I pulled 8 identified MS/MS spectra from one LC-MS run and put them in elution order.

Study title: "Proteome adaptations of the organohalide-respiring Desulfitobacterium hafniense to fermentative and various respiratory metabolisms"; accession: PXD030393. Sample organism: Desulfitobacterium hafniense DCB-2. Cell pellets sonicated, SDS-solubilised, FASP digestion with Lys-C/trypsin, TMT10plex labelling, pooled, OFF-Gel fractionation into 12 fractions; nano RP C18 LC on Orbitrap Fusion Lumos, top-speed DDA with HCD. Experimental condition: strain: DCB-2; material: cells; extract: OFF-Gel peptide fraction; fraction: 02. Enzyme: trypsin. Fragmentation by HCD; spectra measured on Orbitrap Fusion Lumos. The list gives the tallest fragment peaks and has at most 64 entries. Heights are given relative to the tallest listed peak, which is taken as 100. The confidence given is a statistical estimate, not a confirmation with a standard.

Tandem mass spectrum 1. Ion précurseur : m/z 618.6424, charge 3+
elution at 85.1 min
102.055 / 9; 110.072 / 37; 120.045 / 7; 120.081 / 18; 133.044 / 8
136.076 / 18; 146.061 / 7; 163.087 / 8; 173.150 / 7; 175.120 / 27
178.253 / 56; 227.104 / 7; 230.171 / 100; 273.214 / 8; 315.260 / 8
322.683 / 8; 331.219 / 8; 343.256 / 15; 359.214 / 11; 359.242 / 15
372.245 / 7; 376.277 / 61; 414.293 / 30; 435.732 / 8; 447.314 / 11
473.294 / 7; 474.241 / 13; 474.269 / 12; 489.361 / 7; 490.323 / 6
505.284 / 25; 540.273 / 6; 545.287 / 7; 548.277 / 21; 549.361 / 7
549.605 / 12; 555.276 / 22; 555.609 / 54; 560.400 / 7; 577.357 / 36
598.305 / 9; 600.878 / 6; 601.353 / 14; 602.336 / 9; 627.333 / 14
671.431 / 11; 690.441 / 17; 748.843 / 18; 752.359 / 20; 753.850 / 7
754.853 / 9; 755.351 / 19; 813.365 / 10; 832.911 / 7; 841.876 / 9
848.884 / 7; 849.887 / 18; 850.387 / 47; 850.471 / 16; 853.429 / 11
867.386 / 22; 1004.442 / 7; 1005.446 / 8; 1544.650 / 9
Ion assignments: 175.120 [y1], 359.242 [y3], 474.269 [y4], 752.359 [y6], 867.386 [y7], 1004.442 [y8], 343.256 [b1], 414.293 [b2], 577.357 [b3], 690.441 [b4], 850.471 [b5], 315.260 [a1], 549.361 [a3], 110.072 [imm. H], 133.044 [imm. C(cam)], 136.076 [imm. Y], 230.171 [cleaved tag], 1005.446 [y8 13C]
Likeliest peptide: (+229.16)-IAYLC(+57.02)HDYDDALR
ID confidence: firm, 99%
Cleavages seen: 10 of 12
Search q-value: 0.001
Residues whose order the peaks leave open: Y8-D9, A11-L12

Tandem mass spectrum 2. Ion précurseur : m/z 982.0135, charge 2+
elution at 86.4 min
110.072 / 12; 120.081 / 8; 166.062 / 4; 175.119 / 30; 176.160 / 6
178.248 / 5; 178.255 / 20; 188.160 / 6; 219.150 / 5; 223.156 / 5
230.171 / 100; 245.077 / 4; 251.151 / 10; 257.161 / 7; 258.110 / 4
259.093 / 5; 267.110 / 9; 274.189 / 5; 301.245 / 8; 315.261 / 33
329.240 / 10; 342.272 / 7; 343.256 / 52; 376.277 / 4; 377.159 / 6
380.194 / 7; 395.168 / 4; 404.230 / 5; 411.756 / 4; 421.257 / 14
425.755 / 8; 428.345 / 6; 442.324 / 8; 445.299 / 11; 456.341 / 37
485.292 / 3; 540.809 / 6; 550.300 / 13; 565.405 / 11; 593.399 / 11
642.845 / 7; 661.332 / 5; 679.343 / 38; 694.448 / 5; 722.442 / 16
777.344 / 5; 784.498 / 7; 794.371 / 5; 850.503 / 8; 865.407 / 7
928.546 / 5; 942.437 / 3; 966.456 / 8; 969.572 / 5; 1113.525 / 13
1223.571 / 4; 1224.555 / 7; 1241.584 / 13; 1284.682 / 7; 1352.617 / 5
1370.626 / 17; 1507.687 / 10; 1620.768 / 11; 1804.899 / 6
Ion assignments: 175.119 [y1], 274.189 [y2], 421.257 [y3], 550.300 [y4], 679.343 [y5], 794.371 [y6], 865.407 [y7], 966.456 [y8], 1113.525 [y9], 1241.584 [y10], 1370.626 [y11], 1507.687 [y12], 1620.768 [y13], 343.256 [b1], 456.341 [b2], 593.399 [b3], 722.442 [b4], 850.503 [b5], 1284.682 [b9], 642.845 [b9²⁺], 257.161 [y2-NH3], 404.230 [y3-NH3], 661.332 [y5-H2O], 777.344 [y6-NH3], 1223.571 [y10-H2O], 1224.555 [y10-NH3], 1352.617 [y11-H2O], 540.809 [b7-H2O²⁺], 315.261 [a1], 428.345 [a2], 565.405 [a3], 694.448 [a4], 223.156 [int(LH-CO)], 245.077 [int(DE)], 251.151 [int(LH)], 258.110 [int(EQ)], 259.093 [int(EE)], 267.110 [int(HE)], 377.159 [int(HEQ-H2O)], 380.194 [int(LHE)], 395.168 [int(HEQ)], 110.072 [imm. H], 120.081 [imm. F], 230.171 [cleaved tag]
Likeliest peptide: (+229.16)-ILHEQFTADEEFVR
ID confidence: firm, 99%
Cleavages seen: 13 of 13
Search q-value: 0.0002
Residues whose order the peaks leave open: none

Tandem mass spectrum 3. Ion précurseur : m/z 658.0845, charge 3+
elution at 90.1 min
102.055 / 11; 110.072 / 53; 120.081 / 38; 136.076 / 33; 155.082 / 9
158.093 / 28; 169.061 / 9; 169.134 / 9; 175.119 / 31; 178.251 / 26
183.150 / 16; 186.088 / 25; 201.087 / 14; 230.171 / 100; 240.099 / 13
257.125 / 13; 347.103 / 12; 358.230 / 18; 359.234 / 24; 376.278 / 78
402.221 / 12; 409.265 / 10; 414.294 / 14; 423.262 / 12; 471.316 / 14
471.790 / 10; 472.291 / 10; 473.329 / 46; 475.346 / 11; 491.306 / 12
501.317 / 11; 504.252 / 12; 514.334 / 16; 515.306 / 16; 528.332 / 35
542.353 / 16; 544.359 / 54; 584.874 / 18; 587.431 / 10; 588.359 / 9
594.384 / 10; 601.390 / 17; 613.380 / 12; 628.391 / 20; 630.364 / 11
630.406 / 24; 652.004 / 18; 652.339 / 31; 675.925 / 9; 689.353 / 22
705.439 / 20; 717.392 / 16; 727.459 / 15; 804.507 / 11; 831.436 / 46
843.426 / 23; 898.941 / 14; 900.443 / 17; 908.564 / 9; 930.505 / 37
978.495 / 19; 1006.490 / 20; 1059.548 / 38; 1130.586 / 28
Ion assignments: 376.278 [y1], 491.306 [y2], 705.439 [y4], 804.507 [y5], 587.431 [b1], 423.262 [b3²⁺], 471.790 [b4²⁺], 528.332 [b5²⁺], 584.874 [b6²⁺], 675.925 [b8-H2O²⁺], 102.055 [imm. E], 230.171 [cleaved tag], 472.291 [b4²⁺ 13C]
Likeliest peptide: (+229.16)-K(+229.16)EEPLLVTIDK(+229.16)
ID confidence: firm, 99%
Cleavages seen: 8 of 10
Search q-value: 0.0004
Residues whose order the peaks leave open: T8-I9

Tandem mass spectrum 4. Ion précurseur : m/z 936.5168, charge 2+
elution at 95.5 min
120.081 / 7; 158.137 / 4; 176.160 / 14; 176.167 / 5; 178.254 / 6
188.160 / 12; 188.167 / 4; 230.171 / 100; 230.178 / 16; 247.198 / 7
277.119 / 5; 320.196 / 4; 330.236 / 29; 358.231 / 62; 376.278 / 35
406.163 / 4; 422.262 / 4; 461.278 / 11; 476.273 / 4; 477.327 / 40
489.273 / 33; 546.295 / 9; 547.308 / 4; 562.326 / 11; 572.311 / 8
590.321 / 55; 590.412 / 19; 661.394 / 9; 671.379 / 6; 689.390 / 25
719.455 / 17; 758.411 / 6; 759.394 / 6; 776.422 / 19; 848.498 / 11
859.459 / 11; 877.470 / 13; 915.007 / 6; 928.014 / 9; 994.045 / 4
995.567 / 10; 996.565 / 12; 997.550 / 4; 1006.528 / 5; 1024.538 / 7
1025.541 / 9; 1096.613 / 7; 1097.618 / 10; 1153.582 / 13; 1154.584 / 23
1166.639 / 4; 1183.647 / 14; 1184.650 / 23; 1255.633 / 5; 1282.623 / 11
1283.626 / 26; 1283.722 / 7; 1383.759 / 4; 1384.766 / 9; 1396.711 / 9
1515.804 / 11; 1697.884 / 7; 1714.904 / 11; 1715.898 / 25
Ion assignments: 376.278 [y1], 477.327 [y2], 590.412 [y3], 719.455 [y4], 848.498 [y5], 995.567 [y6], 1096.613 [y7], 1183.647 [y8], 1383.759 [y10], 358.231 [b1], 489.273 [b2], 590.321 [b3], 689.390 [b4], 776.422 [b5], 877.470 [b6], 1024.538 [b7], 1153.582 [b8], 1282.623 [b9], 572.311 [b3-H2O], 671.379 [b4-H2O], 758.411 [b5-H2O], 759.394 [b5-NH3], 859.459 [b6-H2O], 1006.528 [b7-H2O], 330.236 [a1], 461.278 [a2], 562.326 [a3], 661.394 [a4], 928.014 [precursor-NH3²⁺], 277.119 [int(FE)], 406.163 [int(FEE)], 120.081 [imm. F], 230.171 [cleaved tag], 996.565 [y6 13C], 1025.541 [b7 13C], 1097.618 [y7 13C]
Likeliest peptide: (+229.16)-QMTVSTFEEITK(+229.16)
ID confidence: firm, 99%
Cleavages seen: 11 of 11
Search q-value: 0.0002
Residues whose order the peaks leave open: none

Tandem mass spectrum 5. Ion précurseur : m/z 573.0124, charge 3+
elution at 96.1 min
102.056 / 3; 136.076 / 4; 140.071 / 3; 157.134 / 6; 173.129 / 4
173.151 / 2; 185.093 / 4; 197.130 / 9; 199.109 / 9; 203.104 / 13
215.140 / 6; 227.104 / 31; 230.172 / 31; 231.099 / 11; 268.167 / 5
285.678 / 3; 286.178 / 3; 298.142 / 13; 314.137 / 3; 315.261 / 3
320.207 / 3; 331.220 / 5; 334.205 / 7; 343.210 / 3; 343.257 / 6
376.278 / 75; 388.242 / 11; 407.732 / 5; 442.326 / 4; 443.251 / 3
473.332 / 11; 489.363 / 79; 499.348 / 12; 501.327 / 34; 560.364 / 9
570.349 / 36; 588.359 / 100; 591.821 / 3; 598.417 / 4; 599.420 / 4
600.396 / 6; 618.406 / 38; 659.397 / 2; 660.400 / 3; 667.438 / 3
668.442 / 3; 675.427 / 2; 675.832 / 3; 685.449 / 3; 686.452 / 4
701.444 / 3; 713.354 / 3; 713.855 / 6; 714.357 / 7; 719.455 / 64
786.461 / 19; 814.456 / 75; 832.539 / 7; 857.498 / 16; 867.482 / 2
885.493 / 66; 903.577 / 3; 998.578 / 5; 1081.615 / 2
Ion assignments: 376.278 [y1], 489.363 [y2], 618.406 [y3], 719.455 [y4], 832.539 [y5], 903.577 [y6], 331.220 [b1], 388.242 [b2], 501.327 [b3], 588.359 [b4], 814.456 [b6], 885.493 [b7], 998.578 [b8], 600.396 [y3-H2O], 701.444 [y4-H2O], 570.349 [b4-H2O], 867.482 [b7-H2O], 1081.615 [b9-H2O], 473.332 [a3], 560.364 [a4], 786.461 [a6], 857.498 [a7], 185.093 [int(SP)], 197.130 [int(IT-H2O)], 199.109 [int(PE-CO)], 203.104 [int(TE-CO)], 215.140 [int(IT)], 227.104 [int(PE)], 231.099 [int(TE)], 268.167 [int(AIT-H2O)], 286.178 [int(AIT)], 298.142 [int(PEA)], 314.137 [int(SPE)], 102.056 [imm. E], 230.172 [cleaved tag]
Likeliest peptide: (+229.16)-TGLSPEAITELK(+229.16)
ID confidence: firm, 99%
Cleavages seen: 10 of 11
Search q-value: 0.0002
Residues whose order the peaks leave open: P5-E6

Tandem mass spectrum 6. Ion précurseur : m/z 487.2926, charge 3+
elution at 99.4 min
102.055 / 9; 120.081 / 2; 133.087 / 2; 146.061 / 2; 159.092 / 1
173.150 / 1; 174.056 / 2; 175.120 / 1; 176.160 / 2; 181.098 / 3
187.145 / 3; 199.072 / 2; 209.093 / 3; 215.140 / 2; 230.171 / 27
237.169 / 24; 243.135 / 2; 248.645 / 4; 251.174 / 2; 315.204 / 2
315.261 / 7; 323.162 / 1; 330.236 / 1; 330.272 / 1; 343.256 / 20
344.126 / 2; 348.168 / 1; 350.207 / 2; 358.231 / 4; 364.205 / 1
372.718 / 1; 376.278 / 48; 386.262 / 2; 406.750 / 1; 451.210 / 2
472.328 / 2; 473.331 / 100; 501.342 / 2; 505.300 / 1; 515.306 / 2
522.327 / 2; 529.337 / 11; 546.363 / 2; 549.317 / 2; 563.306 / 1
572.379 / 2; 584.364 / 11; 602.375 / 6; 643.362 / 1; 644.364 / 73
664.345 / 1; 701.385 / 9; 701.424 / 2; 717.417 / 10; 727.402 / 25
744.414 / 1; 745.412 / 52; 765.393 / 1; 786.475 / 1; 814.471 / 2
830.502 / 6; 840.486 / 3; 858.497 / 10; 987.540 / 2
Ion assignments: 376.278 [y1], 473.331 [y2], 237.169 [y2²⁺], 602.375 [y3], 358.231 [y4²⁺], 343.256 [b1], 529.337 [b2], 644.364 [b3], 745.412 [b4], 858.497 [b5], 987.540 [b6], 584.364 [y3-H2O], 727.402 [b4-H2O], 840.486 [b5-H2O], 315.261 [a1], 501.342 [a2], 717.417 [a4], 830.502 [a5], 187.145 [int(TL-CO)], 215.140 [int(TL)], 243.135 [int(LE)], 102.055 [imm. E], 159.092 [imm. W], 230.171 [cleaved tag]
Likeliest peptide: (+229.16)-LWDTLEPK(+229.16)
ID confidence: firm, 99%
Cleavages seen: 7 of 7
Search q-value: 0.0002
Residues whose order the peaks leave open: none

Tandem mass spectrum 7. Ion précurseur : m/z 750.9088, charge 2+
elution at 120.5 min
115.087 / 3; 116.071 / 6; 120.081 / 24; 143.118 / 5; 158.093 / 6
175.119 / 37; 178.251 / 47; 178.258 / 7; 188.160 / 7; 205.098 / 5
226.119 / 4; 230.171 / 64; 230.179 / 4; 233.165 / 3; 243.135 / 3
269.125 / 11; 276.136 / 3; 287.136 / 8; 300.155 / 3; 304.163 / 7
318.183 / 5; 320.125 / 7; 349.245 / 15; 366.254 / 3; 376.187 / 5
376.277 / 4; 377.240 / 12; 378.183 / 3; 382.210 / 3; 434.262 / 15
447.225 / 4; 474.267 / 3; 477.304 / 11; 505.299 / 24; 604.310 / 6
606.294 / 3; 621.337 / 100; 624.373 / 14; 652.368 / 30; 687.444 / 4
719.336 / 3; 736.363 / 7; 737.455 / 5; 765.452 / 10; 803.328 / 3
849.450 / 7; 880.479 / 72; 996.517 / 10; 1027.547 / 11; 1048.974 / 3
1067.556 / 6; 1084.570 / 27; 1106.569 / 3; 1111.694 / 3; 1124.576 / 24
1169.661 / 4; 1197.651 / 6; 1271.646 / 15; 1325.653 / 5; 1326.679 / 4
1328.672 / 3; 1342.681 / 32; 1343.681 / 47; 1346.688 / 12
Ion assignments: 175.119 [y1], 304.163 [y2], 474.267 [y4], 621.337 [y5], 736.363 [y6], 849.450 [y7], 996.517 [y8], 1067.556 [y9], 1124.576 [y10], 377.240 [b1], 434.262 [b2], 505.299 [b3], 652.368 [b4], 765.452 [b5], 880.479 [b6], 1027.547 [b7], 1084.570 [b8], 1197.651 [b9], 158.093 [y1-NH3], 287.136 [y2-NH3], 604.310 [y5-NH3], 719.336 [y6-NH3], 1106.569 [y10-H2O], 349.245 [a1], 477.304 [a3], 624.373 [a4], 737.455 [a5], 1169.661 [a9], 205.098 [int(FG)], 243.135 [int(LE)], 276.136 [int(GAF)], 300.155 [int(GLE)], 318.183 [int(FGL)], 320.125 [int(DFG)], 376.187 [int(FLD)], 447.225 [int(AFLD)], 120.081 [imm. F], 230.171 [cleaved tag]
Likeliest peptide: (+229.16)-FGAFLDFGLER
ID confidence: firm, 99%
Cleavages seen: 10 of 10
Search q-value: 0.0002
Residues whose order the peaks leave open: none

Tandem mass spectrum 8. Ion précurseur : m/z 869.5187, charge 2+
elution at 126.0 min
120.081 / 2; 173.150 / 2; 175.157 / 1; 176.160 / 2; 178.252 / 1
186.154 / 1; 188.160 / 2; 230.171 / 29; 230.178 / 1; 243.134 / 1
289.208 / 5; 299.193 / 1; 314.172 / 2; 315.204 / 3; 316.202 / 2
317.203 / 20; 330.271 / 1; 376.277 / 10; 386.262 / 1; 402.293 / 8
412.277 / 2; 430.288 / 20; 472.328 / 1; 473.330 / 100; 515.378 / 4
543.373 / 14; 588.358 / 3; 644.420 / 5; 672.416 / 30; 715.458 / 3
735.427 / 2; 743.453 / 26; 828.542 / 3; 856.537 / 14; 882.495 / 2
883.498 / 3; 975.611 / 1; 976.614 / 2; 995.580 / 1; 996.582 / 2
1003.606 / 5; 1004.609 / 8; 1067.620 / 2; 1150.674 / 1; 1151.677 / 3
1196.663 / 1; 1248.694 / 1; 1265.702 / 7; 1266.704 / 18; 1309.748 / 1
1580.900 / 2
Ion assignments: 376.277 [y1], 473.330 [y2], 588.358 [y3], 735.427 [y4], 882.495 [y5], 995.580 [y6], 317.203 [b1], 430.288 [b2], 543.373 [b3], 672.416 [b4], 743.453 [b5], 856.537 [b6], 1003.606 [b7], 1150.674 [b8], 1265.702 [b9], 412.277 [b2-H2O], 289.208 [a1], 402.293 [a2], 515.378 [a3], 644.420 [a4], 715.458 [a5], 828.542 [a6], 975.611 [a7], 243.134 [int(LE)], 314.172 [int(LEA)], 120.081 [imm. F], 230.171 [cleaved tag], 976.614 [a7 13C]
Likeliest peptide: (+229.16)-SLLEALFFDPK(+229.16)
ID confidence: firm, 99%
Cleavages seen: 10 of 10
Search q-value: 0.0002
Residues whose order the peaks leave open: none